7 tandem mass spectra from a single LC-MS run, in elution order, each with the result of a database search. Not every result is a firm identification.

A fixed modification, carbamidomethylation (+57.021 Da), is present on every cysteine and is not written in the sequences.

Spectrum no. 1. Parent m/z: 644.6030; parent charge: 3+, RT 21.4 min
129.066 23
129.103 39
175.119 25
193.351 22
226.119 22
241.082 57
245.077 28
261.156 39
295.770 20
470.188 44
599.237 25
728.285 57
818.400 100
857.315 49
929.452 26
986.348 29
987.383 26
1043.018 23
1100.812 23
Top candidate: KED(-h2o)DEEEEQGEEEINK, 0.15 or KEDD(-h2o)EEEEQGEEEINK, 0.15 or KE(-h2o)DDEEEEQGEEEINK, 0.05
The fragments leave the site open.
Annotation (top candidate):
  129.103 y1-H2O
  245.077 internal DE
  261.156 y2
  470.188 b4
  599.237 b5
  728.285 b6
  818.400 y7
  857.315 b7
  986.348 b8

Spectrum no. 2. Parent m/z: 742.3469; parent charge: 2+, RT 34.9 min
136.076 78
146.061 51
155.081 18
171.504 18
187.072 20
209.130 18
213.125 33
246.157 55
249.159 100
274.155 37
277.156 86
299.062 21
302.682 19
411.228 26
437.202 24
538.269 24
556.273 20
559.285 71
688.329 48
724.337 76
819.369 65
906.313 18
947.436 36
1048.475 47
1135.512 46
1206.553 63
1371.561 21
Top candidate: YLASTQMEPTDAR via the M+1 peak, 0.99
Mods: none
Calculated monoisotopic mass: 1481.6820 Da
Protein: Aminopeptidase (AO090023000645, Q2UGZ9)
Residues: 141-153
Annotation:
  136.076 immonium Y
  187.072 internal DA
  246.157 y2
  249.159 a2
  277.156 b2
  559.285 y5
  688.329 y6
  819.369 y7
  947.436 y8
  1048.475 y9
  1135.512 y10
  1206.553 y11

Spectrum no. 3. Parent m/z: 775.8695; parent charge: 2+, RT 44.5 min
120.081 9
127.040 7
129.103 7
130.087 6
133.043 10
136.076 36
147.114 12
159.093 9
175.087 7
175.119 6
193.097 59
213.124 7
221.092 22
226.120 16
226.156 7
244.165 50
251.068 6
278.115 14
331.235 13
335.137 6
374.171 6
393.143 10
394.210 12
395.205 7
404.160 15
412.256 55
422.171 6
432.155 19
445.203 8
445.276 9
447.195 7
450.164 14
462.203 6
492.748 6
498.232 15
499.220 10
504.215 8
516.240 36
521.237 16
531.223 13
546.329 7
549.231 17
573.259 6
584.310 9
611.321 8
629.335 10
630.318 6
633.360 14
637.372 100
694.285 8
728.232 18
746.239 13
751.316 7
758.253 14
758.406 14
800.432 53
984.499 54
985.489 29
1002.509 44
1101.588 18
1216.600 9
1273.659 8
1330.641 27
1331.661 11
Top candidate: GYGGDVW(ox)YPQPAPK, 0.90
Mods: oxidation on W7
Calculated monoisotopic mass: 1549.7201 Da
Protein: Formate dehydrogenase (AO090701000046, Q2U9F8)
Residues: 274-287
Annotation:
  129.103 y1-H2O
  130.087 y1-NH3
  136.076 immonium Y
  147.114 y1
  159.093 immonium W
  193.097 a2
  221.092 b2
  226.120 internal PQ
  226.156 y2-H2O
  244.165 y2
  278.115 b3
  335.137 b4
  393.143 internal YGGD
  394.210 internal PQPA
  412.256 y4
  422.171 a5
  432.155 b5-H2O
  450.164 b5
  521.237 a6
  531.223 b6-H2O
  549.231 b6
  637.372 y6
  751.316 b7
  800.432 y7
  985.489 y8-NH3
  1002.509 y8
  1101.588 y9
  1216.600 y10
  1330.641 y12

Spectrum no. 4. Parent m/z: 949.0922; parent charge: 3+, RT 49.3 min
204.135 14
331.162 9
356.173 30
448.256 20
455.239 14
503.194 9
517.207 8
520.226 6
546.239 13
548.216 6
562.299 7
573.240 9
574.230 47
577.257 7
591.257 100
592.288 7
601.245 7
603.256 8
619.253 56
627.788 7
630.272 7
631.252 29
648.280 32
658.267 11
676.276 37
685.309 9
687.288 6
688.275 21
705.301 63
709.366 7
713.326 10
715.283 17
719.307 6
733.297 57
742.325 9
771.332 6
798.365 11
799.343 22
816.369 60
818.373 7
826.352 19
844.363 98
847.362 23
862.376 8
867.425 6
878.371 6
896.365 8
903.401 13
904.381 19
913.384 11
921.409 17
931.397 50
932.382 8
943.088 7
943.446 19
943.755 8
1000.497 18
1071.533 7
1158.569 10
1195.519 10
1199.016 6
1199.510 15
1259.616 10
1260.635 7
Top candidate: AFHVHQFGDNTNGCTSAGPHFNPFGK via the M+1 peak, 0.95
Mods: only the fixed ones
Calculated monoisotopic mass: 2843.2623 Da
Protein: Superoxide dismutase [Cu-Zn] (sodC, Q877B5)
Residues: 45-70
Annotation:
  204.135 y2
  356.173 b3
  448.256 y4
  455.239 b4
  562.299 y5
  577.257 b10 2+
  627.788 b11 2+
  709.366 y6
  713.326 b13 2+
  867.425 b7
  878.371 b16-H2O 2+
  903.401 y17 2+
  943.088 p-NH3 3+
  1000.497 y9
  1071.533 y10
  1158.569 y11
  1195.519 y22 2+
  1199.016 b22 2+
  1199.510 b22 2+ isotope
  1259.616 y12

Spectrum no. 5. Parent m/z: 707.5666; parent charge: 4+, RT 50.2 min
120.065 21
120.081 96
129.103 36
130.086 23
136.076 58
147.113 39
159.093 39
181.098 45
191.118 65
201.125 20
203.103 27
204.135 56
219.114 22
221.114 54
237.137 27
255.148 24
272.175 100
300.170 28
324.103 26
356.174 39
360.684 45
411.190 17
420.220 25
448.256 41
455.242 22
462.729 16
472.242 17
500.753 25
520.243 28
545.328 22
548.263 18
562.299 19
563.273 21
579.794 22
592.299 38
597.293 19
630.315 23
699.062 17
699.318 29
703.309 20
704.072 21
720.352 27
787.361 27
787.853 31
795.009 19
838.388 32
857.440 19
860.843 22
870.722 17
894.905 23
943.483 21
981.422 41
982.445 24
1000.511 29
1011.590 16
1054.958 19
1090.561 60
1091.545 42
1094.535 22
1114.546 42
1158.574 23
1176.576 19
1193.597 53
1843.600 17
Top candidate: AFHVHQFGDNTN(-nh3)GCTSAGPHFNPFGK, 0.55 or AFHVHQFGDN(-nh3)TNGCTSAGPHFNPFGK, 0.20
The fragments leave the site open.
Annotation (top candidate):
  120.081 immonium F
  129.103 y1-H2O
  130.086 y1-NH3
  147.113 y1
  191.118 a2
  204.135 y2
  219.114 b2
  237.137 internal HV
  356.174 b3
  360.684 b6 2+
  448.256 y4
  455.242 b4
  462.729 b8 2+
  472.242 y8 2+
  500.753 y9 2+
  520.243 b9 2+
  562.299 y5
  579.794 y11 2+
  592.299 b5
  630.315 y12 2+
  703.309 y20 3+
  720.352 b6
  787.361 y15 2+
  894.905 y17 2+
  943.483 y8
  1000.511 y9
  1158.574 y11

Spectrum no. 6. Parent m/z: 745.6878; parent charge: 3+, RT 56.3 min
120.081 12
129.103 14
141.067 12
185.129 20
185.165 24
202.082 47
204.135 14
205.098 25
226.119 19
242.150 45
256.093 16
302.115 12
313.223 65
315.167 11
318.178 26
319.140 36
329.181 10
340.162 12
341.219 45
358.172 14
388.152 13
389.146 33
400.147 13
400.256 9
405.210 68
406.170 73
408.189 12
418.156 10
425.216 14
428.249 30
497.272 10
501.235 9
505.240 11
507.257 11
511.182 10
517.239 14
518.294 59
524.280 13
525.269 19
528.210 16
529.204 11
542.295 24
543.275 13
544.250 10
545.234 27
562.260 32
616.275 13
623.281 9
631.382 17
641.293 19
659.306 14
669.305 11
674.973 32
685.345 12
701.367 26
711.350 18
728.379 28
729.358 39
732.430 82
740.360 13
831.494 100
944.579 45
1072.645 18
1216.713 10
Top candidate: not identified

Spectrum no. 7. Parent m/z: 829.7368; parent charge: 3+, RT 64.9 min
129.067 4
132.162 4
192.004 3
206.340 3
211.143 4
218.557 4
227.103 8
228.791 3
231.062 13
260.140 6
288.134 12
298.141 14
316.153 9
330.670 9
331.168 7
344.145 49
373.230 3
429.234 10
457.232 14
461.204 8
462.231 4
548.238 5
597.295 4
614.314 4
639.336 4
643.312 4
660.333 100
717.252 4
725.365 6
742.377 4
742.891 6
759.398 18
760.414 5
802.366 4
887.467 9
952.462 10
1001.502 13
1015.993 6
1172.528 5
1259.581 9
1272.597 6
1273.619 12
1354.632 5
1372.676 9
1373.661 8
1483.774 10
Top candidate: N(deam)DILPEAYSPLGSQNQVPTTGER, 0.85
Mods: deamidation on N1
Calculated monoisotopic mass: 2486.1925 Da
Protein: D-xylose reductase [NAD(P)H] (AO090003001045, Q2UJW6)
Residues: 210-232
Annotation:
  211.143 internal LP
  227.103 internal PE
  231.062 b2
  298.141 internal PEA
  316.153 a3
  330.670 y6 2+
  344.145 b3
  429.234 a4
  457.232 b4
  461.204 internal PEAY
  462.231 y4
  548.238 internal PEAYS
  643.312 y6-NH3
  660.333 y6
  742.377 y14 2+
  759.398 y7
  887.467 y8
  1001.502 y9
  1015.993 y19 2+
  1273.619 y12

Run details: Species listed for the study: Lathyrus oleraceus and Aspergillus oryzae RIB40. The study asks how spore inoculum size affects solid-state fermentation of whole yellow pea by Aspergillus oryzae, grown for 7 days. Aqueous extracts of colonized peas from different inoculum sizes were compared by secretome proteomics, alongside enzyme assays, colonization, biomass loss and sporulation. Recorded for this sample: material: aqueous extract of colonized pea; time: 7 days; medium: whole yellow pea (solid-state fermentation). enzyme=trypsin. Instrument for these spectra: Orbitrap Exploris 480.